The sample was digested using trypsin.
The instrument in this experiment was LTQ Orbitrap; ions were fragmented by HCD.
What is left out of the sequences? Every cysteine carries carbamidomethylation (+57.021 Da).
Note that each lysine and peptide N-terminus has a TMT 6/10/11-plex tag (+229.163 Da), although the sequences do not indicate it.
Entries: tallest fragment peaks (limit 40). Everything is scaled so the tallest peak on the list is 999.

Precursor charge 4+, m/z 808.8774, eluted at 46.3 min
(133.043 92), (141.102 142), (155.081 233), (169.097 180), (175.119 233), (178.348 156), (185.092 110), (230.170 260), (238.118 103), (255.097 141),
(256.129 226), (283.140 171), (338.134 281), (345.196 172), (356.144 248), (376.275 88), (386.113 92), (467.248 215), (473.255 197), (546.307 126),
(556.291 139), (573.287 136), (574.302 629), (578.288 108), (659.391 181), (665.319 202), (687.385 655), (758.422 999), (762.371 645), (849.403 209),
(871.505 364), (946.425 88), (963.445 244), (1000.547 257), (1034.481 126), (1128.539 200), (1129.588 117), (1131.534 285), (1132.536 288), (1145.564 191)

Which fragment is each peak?
175.119 (y1+), 578.288 (y5+), 665.319 (y6+), 762.371 (y7+), 849.403 (y8+), 963.445 (y9+), 1034.481 (y10+), 1131.534 (y11+), 345.196 (b1+), 473.255 (b2+), 574.302 (b3+), 687.385 (b4+), 758.422 (b5+), 871.505 (b6+), 1000.547 (b7+), 1129.588 (b8+), 946.425 (y9-NH3+), 556.291 (b3-H2O+), 546.307 (a3+), 659.391 (a4+), 141.102 (PA-CO internal), 155.081 (PG internal), 169.097 (PA internal), 185.092 (SP internal), 238.118 (PGT-H2O internal), 256.129 (PGT internal), 283.140 (PAN internal), 133.043 (immonium C(cam)), 230.170 (whole tag), 1132.536 (y11+ M+1)

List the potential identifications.
DQTIALEECNQEGEPGTPANSPSSTSQR
Estimated confidence: 99%

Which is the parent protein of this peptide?
Immunoglobulin superfamily member 1 (IGSF1, Q8N6C5, Homo sapiens), residues 1300 to 1327.